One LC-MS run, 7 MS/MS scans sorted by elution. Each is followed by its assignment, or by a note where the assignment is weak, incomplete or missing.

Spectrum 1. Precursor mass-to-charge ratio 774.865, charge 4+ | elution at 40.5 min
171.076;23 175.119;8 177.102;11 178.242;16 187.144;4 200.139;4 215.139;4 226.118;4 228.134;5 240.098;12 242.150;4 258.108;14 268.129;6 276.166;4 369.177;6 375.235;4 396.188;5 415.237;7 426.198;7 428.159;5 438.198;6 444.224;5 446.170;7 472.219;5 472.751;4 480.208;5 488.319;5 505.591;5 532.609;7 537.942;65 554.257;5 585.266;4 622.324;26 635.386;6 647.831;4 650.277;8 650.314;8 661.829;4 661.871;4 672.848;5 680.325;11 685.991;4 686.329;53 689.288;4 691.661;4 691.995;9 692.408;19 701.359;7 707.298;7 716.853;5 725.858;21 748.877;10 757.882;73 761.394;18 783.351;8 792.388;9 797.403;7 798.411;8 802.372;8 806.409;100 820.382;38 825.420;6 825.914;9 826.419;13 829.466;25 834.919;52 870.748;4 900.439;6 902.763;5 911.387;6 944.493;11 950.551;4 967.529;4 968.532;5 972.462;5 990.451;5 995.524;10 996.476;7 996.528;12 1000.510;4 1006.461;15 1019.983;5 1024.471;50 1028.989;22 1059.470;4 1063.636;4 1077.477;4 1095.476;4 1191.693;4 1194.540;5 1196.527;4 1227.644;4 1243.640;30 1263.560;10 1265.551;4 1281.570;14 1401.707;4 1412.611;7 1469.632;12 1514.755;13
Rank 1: GFP[Oxidation]GPP[Oxidation]GPDGLP[Oxidation]GSM[Oxidation]GPP[Oxidation]GTP[Oxidation]SVDHGFLVTR (confidence 0.55); else GFP[Oxidation]GPP[Oxidation]GP[Oxidation]DGLP[Oxidation]GSMGPP[Oxidation]GTP[Oxidation]SVDHGFLVTR (confidence 0.15)
Positional isomers that this scan does not fully resolve.
Ion assignments, assuming the first:
| m/z | ion |
|---|---|
| 175.119 | y1 |
| 276.166 | y2 |
| 375.235 | y3 |
| 488.319 | y4 |
| 635.386 | y5 |
| 692.408 | y6 |
| 829.466 | y7 |
| 415.237 | y7^2+ |
| 944.493 | y8 |
| 472.751 | y8^2+ |
| 1243.640 | y11 |
| 622.324 | y11^2+ |
| 672.848 | y12^2+ |
| 1401.707 | y13 |
| 701.359 | y13^2+ |
| 1514.755 | y14 |
| 757.882 | y14^2+ |
| 505.591 | y14^3+ |
| 806.409 | y15^2+ |
| 537.942 | y15^3+ |
| 834.919 | y16^2+ |
| 691.661 | y20^3+ |
| 472.219 | b5 |
| 585.266 | b6 |
| 911.387 | b10 |
| 1024.471 | b11 |
| 1194.540 | b13 |
| 1281.570 | b14 |
| 748.877 | y14-H2O^2+ |
| 797.403 | y15-H2O^2+ |
| 825.914 | y16-H2O^2+ |
| 1006.461 | b11-H2O |
| 1263.560 | b14-H2O |
| 177.102 | a2 |
| 444.224 | a5 |
| 996.476 | a11 |
| 171.076 | internal P[Oxidation]G |
| 240.098 | internal P[Oxidation]GS-H2O |
| 258.108 | internal P[Oxidation]GS |
| 268.129 | internal P[Oxidation]GP |
| 369.177 | internal PP[Oxidation]GT |
| 438.198 | internal P[Oxidation]GPP[Oxidation]G |
| 480.208 | internal PP[Oxidation]GPD |
| 691.995 | y20^3+ M+1 |
| 826.419 | y16-H2O^2+ M+1 |

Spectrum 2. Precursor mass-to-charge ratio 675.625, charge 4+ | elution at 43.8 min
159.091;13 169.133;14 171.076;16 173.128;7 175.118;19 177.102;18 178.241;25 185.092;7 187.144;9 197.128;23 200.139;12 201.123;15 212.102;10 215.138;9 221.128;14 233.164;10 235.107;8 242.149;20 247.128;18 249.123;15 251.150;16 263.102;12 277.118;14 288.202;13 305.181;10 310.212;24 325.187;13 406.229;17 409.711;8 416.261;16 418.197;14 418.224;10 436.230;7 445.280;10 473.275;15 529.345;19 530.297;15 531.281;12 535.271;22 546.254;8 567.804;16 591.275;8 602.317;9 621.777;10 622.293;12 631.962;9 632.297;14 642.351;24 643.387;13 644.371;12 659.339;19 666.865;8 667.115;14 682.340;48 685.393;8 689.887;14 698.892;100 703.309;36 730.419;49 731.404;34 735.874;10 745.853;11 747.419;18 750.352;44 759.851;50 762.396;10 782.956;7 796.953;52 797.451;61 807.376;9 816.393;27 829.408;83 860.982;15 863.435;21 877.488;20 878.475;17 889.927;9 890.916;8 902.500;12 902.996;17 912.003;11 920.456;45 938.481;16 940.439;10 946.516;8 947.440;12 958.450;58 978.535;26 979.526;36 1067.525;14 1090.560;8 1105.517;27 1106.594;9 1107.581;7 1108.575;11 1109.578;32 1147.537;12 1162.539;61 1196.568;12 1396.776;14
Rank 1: KLLEGEENRITIPVQTFSN[Deamidated]LQIR (confidence 0.65); else KLLEGEENRITIPVQ[Deamidated]TFSNLQIR (confidence 0.15); else KLLEGEENRITIPVQTFSNLQIR as its M+1 isotope (confidence 0.05)
Ion assignments, assuming the first:
| m/z | ion |
|---|---|
| 175.118 | y1 |
| 288.202 | y2 |
| 416.261 | y3 |
| 529.345 | y4 |
| 644.371 | y5 |
| 731.404 | y6 |
| 878.475 | y7 |
| 979.526 | y8 |
| 1107.581 | y9 |
| 642.351 | b11^2+ |
| 1396.776 | b12 |
| 698.892 | b12^2+ |
| 747.419 | b13^2+ |
| 796.953 | b14^2+ |
| 860.982 | b15^2+ |
| 1090.560 | y9-NH3 |
| 169.133 | b3-H2O^2+ |
| 689.887 | b12-H2O^2+ |
| 902.500 | b16-H2O^2+ |
| 902.996 | b16-NH3^2+ |
| 310.212 | internal IPV |
| 325.187 | internal PVQ |
| 797.451 | b14^2+ M+1 |

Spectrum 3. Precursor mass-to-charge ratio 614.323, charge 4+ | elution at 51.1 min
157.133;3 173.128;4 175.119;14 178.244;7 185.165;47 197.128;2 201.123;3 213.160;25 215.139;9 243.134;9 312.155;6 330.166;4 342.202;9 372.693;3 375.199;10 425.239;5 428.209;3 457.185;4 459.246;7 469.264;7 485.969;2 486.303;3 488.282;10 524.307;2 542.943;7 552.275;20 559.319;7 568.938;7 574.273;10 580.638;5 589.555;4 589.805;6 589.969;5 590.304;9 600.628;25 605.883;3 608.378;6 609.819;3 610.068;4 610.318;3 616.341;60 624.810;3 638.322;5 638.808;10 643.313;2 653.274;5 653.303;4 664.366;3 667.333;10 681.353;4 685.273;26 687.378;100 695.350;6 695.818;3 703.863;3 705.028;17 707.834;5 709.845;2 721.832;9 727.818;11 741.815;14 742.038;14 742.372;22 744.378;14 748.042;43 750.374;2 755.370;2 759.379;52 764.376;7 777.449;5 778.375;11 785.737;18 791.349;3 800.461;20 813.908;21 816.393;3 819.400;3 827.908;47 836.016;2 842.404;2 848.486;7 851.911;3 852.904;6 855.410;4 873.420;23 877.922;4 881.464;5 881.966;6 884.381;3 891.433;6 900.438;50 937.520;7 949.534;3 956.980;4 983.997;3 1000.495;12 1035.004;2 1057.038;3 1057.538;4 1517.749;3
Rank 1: VLELSIPASAEQIQHLAGAIAER with a potassium ion in place of a proton (+37.956 Da); the site is not settled (confidence 0.90)
Ion assignments:
| m/z | ion |
|---|---|
| 175.119 | y1 |
| 375.199 | y3 |
| 488.282 | y4 |
| 559.319 | y5 |
| 616.341 | y6 |
| 687.378 | y7 |
| 800.461 | y8 |
| 937.520 | y9 |
| 469.264 | y9^2+ |
| 816.393 | y15^2+ |
| 851.911 | y16^2+ |
| 900.438 | y17^2+ |
| 600.628 | y17^3+ |
| 956.980 | y18^2+ |
| 638.322 | y18^3+ |
| 1000.495 | y19^2+ |
| 667.333 | y19^3+ |
| 1057.038 | y20^2+ |
| 705.028 | y20^3+ |
| 748.042 | y21^3+ |
| 785.737 | y22^3+ |
| 589.555 | y22^4+ |
| 213.160 | b2 |
| 342.202 | b3 |
| 1517.749 | b14 |
| 827.908 | b15^2+ |
| 983.997 | b19^2+ |
| 891.433 | y17-H2O^2+ |
| 524.307 | b5-H2O |
| 819.400 | b15-NH3^2+ |
| 185.165 | a2 |
| 609.819 | precursor-H2O^4+ |
| 610.068 | precursor-NH3^4+ |
| 173.128 | internal LS-CO |
| 201.123 | internal LS |
| 215.139 | internal LE-CO |
| 243.134 | internal LE |
| 312.155 | internal ELS-H2O |
| 330.166 | internal ELS |
| 589.805 | y22^4+ M+1 |
| 610.318 | precursor-NH3^4+ M+1 |
| 1057.538 | y20^2+ M+1 |

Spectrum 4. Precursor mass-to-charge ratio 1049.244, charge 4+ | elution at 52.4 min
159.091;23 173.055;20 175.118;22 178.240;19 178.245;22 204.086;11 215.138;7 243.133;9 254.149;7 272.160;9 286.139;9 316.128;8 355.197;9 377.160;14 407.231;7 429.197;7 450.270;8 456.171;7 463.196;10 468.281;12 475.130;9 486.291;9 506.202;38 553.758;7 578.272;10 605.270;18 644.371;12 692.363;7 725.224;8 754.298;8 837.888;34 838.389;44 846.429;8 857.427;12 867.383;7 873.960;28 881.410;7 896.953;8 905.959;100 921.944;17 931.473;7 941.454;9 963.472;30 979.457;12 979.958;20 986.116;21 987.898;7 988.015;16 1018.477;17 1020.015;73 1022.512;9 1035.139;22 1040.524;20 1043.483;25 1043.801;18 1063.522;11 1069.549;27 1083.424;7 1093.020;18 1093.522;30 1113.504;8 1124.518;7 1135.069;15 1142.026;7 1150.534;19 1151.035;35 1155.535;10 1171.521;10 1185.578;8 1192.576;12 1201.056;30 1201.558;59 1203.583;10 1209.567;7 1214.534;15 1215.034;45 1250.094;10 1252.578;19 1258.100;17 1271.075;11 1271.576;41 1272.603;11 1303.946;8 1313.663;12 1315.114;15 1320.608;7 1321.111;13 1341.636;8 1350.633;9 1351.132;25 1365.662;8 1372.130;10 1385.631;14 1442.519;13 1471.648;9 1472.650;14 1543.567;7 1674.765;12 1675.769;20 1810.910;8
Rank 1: no reliable match

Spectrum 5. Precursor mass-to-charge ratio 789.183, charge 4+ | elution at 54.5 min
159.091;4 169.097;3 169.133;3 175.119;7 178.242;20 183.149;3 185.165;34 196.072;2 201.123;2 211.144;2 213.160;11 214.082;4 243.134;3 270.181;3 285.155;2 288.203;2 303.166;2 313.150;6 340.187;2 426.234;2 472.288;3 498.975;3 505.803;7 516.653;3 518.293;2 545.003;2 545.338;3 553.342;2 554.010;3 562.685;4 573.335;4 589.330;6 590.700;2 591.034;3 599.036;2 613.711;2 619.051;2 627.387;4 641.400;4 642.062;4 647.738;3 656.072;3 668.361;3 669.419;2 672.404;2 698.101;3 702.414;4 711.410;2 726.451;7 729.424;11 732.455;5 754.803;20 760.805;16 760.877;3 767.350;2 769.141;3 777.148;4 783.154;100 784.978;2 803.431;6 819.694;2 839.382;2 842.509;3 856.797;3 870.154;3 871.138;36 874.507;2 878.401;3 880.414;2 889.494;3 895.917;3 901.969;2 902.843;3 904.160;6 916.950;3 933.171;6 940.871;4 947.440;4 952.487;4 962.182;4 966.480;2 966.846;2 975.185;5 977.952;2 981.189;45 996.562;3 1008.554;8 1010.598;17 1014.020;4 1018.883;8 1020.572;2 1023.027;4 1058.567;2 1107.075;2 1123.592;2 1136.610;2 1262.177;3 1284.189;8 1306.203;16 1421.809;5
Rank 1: VLGSSVPLEASVLVTIEPAGSVPALGVTPTVR and a calcium ion in place of two protons (+37.947 Da), position not fixed by the fragments (confidence 0.40)
Ion assignments:
| m/z | ion |
|---|---|
| 175.119 | y1 |
| 472.288 | y4 |
| 573.335 | y5 |
| 672.404 | y6 |
| 729.424 | y7 |
| 842.509 | y8 |
| 1010.598 | y10 |
| 505.803 | y10^2+ |
| 1421.809 | y15 |
| 711.410 | y15^2+ |
| 901.969 | y18^2+ |
| 1136.610 | y23^2+ |
| 1306.203 | y26^2+ |
| 213.160 | b2 |
| 270.181 | b3 |
| 426.234 | b5-H2O |
| 185.165 | a2 |
| 313.150 | internal PAGS |
| 340.187 | internal PLE |

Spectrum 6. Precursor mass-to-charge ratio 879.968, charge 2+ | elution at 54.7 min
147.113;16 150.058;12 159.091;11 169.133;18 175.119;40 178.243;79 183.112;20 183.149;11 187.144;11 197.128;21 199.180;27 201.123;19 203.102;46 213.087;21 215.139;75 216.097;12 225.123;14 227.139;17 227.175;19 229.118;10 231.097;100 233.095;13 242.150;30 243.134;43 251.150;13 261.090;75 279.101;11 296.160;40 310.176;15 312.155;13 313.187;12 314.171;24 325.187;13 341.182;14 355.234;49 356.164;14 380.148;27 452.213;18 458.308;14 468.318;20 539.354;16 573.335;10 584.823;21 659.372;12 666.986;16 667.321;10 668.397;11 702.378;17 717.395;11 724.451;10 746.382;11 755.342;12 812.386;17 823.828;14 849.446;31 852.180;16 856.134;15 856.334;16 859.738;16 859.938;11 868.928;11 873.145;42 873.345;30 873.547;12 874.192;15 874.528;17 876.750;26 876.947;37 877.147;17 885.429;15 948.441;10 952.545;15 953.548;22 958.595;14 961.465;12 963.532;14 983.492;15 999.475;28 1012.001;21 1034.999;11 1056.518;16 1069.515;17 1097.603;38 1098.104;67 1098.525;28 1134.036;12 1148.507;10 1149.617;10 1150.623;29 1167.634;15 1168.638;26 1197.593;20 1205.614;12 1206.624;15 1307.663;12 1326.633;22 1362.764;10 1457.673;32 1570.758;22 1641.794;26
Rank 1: LIQLAEGNLNTLVTEM (confidence 0.99)
Matched intensity: 15% | Cleavage: one end was not made by the enzyme | Order taken from the database: G7-L9, N10-T11, L12-V13
Ion assignments:
| m/z | ion |
|---|---|
| 150.058 | y1 |
| 279.101 | y2 |
| 380.148 | y3 |
| 227.175 | b2 |
| 355.234 | b3 |
| 468.318 | b4 |
| 539.354 | b5 |
| 668.397 | b6 |
| 952.545 | b9 |
| 1167.634 | b11 |
| 261.090 | y2-H2O |
| 1149.617 | b11-H2O |
| 1362.764 | b13-NH3 |
| 199.180 | a2 |

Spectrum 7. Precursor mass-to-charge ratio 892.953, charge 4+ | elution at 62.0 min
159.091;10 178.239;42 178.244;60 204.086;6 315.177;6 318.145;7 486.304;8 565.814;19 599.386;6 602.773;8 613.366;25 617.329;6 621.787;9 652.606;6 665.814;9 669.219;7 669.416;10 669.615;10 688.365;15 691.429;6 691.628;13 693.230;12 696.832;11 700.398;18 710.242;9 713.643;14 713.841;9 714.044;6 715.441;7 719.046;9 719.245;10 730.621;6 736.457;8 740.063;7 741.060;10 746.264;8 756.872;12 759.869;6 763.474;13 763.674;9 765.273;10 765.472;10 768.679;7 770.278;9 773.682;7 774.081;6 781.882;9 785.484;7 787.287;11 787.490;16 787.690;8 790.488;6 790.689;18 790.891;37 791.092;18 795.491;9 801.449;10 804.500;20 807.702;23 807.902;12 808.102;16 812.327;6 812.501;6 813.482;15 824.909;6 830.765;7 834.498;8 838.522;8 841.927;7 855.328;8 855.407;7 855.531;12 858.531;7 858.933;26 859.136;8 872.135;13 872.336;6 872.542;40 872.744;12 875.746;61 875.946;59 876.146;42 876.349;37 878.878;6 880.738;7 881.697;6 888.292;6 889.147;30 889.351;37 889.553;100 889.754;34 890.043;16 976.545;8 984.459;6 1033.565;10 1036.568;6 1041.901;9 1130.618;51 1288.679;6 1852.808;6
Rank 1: LADFGLAIEVQGEQQAWFGFAGTPGYLSPEVLR as its M+2 isotope (confidence 0.45); else LADFGLAIEVEGEQQAWFGFAGTPGYLSPEVLR as its M+1 isotope (confidence 0.35)
More than one sequence is compatible with the scan.
Ion assignments, assuming the first:
| m/z | ion |
|---|---|
| 613.366 | y5 |
| 700.398 | y6 |
| 813.482 | y7 |
| 976.545 | y8 |
| 1033.565 | y9 |
| 1130.618 | y10 |
| 565.814 | y10^2+ |
| 1288.679 | y12 |
| 617.329 | b6 |
| 688.365 | b7 |
| 801.449 | b8 |
| 159.091 | immonium W |

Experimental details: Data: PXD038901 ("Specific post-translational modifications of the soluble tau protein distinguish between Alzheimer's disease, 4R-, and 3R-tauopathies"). The biological material was derived from Homo sapiens. Experimental condition: material: post mortem brain cortex. The peptides result from digestion with trypsin. Acquisition: HCD on Orbitrap Fusion Lumos.